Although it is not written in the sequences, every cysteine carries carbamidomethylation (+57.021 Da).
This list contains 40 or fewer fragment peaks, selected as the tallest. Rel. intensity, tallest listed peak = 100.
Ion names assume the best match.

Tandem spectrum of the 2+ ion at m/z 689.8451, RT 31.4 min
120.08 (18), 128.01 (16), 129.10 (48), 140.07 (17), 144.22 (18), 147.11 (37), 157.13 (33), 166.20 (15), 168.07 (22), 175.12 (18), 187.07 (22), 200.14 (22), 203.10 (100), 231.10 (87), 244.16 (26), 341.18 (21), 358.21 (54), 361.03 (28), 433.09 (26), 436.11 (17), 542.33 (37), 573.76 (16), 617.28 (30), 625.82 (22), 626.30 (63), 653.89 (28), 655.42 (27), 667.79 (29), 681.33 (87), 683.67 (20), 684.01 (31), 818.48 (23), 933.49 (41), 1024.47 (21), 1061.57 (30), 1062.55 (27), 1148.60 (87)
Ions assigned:
147.11  y1
244.16  y2
358.21  y3
542.33  y5
655.42  y6
818.48  y7
933.49  y8
1061.57  y10
1148.60  y11
231.10  b2
129.10  y1-H2O
341.18  y3-NH3
203.10  a2
681.33  prec-NH3++
187.07  internal AD
Candidate peptides:
- TESGADYLAINPK (99%)
Error: -1.4 ppm
Observed mass: 1377.676 Da

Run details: Proteins were digested with trypsin. Data were collected with HCD fragmentation on LTQ Orbitrap Elite.